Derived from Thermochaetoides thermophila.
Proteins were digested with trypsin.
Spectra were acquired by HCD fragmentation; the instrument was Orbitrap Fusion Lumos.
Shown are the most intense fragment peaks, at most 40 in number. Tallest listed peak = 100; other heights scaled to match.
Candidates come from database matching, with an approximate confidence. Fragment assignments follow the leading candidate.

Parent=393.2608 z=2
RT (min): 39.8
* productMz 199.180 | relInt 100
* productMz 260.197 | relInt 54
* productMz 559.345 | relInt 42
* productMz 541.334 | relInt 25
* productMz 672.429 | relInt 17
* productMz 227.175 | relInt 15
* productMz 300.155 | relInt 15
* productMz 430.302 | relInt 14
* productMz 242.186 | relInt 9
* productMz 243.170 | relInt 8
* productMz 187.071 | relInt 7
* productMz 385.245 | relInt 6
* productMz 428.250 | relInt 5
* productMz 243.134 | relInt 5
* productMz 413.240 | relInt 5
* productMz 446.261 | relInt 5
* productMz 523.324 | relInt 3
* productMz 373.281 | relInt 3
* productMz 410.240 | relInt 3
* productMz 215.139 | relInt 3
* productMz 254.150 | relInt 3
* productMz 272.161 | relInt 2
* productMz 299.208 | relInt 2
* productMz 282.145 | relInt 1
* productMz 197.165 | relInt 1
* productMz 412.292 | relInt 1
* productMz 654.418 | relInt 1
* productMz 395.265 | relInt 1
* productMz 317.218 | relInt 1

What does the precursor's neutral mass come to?
The m/z less the proton mass (1.00728), all multiplied by 2, is 784.507 Da.

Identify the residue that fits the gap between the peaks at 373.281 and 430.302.
The spacing comes out at 57.021. That corresponds to glycine (G), residue mass 57.021.

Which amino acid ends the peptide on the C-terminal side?
Leucine or isoleucine (L/I)

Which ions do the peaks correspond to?
260.197 is y2 +KL, 373.281 is y3 +I, 430.302 is y4 +G, 559.345 is y5 +E, 672.429 is y6 +I, 227.175 is b2 +LI, 413.240 is b4 +EG, 654.418 is b6 +IK, 242.186 is y2-H2O, 243.170 is y2-NH3, 412.292 is y4-H2O, 541.334 is y5-H2O, 199.180 is a2, 385.245 is a4, 187.071 is EG internal, 215.139 is IE-CO internal, 243.134 is IE internal, 282.145 is IEG-H2O internal, 299.208 is GIK internal, 300.155 is IEG internal, 428.250 is EGIK internal

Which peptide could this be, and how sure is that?
- LIEGIKL	fairly confident
- LLEGLKL	doubtful

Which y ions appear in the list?
y2, y3, y4, y5 and y6.

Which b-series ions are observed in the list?
b2, b4 and b6.

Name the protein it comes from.
ER membrane protein complex subunit 3 (CTHT_0009180, G0S090, Chaetomium thermophilum), residues 253 to 259; the same sequence is also encoded elsewhere (other genes: 1).